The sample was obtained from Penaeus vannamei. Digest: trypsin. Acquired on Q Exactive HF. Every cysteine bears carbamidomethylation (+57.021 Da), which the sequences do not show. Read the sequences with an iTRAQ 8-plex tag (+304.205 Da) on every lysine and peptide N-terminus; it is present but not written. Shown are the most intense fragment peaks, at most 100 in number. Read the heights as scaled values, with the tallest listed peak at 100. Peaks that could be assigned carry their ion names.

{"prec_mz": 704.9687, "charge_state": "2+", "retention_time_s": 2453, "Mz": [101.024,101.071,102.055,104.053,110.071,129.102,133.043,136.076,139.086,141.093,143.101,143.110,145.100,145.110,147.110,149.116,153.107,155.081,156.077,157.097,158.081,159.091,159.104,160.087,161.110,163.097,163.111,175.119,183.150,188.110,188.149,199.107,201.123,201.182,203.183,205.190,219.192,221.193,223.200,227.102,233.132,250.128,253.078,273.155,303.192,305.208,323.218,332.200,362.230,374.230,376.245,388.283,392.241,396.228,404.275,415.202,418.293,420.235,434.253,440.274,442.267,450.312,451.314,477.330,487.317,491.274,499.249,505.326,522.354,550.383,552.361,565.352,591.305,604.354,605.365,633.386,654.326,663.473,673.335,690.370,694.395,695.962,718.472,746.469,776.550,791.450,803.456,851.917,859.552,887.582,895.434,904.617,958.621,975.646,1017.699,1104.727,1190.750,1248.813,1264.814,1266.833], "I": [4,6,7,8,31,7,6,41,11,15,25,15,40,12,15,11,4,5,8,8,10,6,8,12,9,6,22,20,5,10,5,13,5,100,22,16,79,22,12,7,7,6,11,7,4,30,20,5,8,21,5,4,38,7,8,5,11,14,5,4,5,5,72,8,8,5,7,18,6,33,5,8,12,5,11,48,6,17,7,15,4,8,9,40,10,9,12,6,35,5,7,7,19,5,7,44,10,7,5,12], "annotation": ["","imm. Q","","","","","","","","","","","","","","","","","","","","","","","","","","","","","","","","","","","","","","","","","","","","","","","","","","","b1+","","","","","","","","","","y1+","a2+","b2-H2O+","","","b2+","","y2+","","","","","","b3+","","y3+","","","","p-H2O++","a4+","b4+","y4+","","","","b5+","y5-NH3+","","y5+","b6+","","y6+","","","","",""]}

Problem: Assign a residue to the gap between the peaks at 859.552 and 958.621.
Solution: The peaks are 99.069 apart, matching valine (V) with residue mass 99.068.

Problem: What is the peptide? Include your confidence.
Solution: SLQLIVK (0.99)

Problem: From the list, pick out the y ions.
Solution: y1, y2, y3, y4, y5 and y6.

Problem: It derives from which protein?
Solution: 8-lipoxygenase (C7M84_000463, A0A423TWI3), residues 4 to 10.

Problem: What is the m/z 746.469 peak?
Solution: The peak at m/z 746.469 belongs to b4+, i.e. the first 4 residues (SLQL), charge 1+.

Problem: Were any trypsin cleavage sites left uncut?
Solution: None present.